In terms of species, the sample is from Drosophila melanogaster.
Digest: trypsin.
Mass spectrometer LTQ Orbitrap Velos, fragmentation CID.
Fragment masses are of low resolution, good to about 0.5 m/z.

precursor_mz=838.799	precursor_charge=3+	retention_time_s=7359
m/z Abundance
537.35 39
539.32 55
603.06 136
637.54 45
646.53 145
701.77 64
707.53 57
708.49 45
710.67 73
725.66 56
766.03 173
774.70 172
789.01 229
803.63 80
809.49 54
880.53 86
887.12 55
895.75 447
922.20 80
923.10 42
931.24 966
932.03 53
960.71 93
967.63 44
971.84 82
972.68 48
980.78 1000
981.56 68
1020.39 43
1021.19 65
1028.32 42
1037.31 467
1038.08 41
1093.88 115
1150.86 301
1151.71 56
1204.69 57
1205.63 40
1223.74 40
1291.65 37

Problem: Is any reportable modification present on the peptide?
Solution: No modification to report.

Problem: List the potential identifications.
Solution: {"TLNLLVAIEQQSPNIANGVHINR": 0.99}

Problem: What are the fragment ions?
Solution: b5-H2O 537.35 | y4 539.32 | y11^2 603.06 | y12^2 646.53 | b7-H2O 707.53 | y13^2 710.67 | b7 725.66 | y14^2 774.70 | y7 809.49 | y8 880.53 | y16^2 895.75 | y17-H2O^2 922.20 | y17^2 931.24 | b9 967.63 | y18-H2O^2 971.84 | y18^2 980.78 | y19^2 1037.31 | y20^2 1093.88 | y21^2 1150.86 | y11 1204.69 | y11 M+1 1205.63 | b11 1223.74 | y12 1291.65

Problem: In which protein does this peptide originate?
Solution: S-adenosylmethionine synthase (M(2)21AB-RG, C8VV92), residues 87 to 109 (not unique: other genes encoding it, 1).